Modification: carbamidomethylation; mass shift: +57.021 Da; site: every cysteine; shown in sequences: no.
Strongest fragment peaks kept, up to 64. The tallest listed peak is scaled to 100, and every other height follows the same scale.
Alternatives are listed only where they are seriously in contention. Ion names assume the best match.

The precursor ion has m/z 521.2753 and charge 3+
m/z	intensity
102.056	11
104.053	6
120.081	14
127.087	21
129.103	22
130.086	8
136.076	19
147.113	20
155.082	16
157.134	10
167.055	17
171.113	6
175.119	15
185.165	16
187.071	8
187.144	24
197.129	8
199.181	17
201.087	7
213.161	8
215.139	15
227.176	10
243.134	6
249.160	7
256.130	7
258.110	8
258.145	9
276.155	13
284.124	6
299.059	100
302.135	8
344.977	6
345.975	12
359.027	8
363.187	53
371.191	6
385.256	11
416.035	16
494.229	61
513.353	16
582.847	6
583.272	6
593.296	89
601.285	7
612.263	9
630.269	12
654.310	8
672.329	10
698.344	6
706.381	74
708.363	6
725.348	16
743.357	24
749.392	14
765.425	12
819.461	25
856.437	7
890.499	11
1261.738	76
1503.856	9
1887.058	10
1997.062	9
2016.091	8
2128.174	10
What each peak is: {"y1 +K": 147.11, "y2 +E": 276.16, "y3 +S": 363.19, "y4 +M": 494.23, "y5 +V": 593.30, "y6 +L": 706.38, "y7 +L": 819.46, "y8 +A": 890.50, "b2 +IG": 171.11, "b4 +EA": 371.19, "b6 +TE": 601.29, "b7 +A": 672.33, "b8 +A": 743.36, "b9 +L": 856.44, "y1-18": 129.10, "y1-17": 130.09, "y2-18": 258.15, "b6-18": 583.27, "b7-18": 654.31, "b8-18": 725.35, "int LV-28": 185.17, "int GE": 187.07, "int LL-28": 199.18, "int EA": 201.09, "int LV": 213.16, "int LL": 227.18, "int GEA": 258.11, "int EAT-18": 284.12, "int EAT": 302.14, "E immonium": 102.06, "M immonium": 104.05}
Candidate sequences: {"IGEATEAALLVMSEK": 0.99}
Modifications: none
Calculated mass: 1560.8069 Da
Precursor mass error: -1.8 ppm
Bond coverage: 11 of 14
Source protein: Probable calcium-transporting ATPase (TBA1, P35315)
Location: 442-456
Taxon: Trypanosoma brucei
Precursor neutral mass: 1560.804 Da

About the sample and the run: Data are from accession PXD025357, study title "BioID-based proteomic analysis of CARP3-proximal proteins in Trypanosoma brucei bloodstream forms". The material is from Trypanosoma brucei. The digest was prepared with trypsin. Instrument | Q Exactive. The software merged each recognised isotope cluster into one peak at charge 1.